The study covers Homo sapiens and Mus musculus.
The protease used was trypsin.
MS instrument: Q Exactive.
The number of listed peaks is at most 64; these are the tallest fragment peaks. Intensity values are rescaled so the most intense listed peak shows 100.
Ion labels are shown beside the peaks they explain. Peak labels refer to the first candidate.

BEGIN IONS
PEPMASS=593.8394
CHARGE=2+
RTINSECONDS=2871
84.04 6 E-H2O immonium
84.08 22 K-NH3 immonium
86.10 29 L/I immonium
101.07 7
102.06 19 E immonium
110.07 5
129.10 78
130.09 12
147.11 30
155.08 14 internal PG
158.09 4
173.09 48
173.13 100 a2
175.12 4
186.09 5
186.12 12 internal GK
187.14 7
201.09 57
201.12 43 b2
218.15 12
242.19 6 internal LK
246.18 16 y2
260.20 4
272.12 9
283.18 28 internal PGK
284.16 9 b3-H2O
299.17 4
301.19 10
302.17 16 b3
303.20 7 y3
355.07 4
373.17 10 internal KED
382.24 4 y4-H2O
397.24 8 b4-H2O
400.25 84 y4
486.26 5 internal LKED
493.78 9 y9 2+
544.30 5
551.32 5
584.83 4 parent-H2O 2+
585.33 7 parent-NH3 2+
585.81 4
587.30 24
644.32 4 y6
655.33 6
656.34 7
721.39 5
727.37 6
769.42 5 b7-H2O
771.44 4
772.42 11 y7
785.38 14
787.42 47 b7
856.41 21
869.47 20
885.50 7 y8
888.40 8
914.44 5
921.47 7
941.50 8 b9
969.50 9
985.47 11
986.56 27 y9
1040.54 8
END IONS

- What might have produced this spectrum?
  TVTLKEDPGKV [firm]
Further peaks fit a co-eluting peptide: AEAESM(ox)YQIK [z=2] - 147.11 y1, 201.09 b2, 260.20 y2, 272.12 b3, 551.32 y4, 785.38 y6, 985.47 y8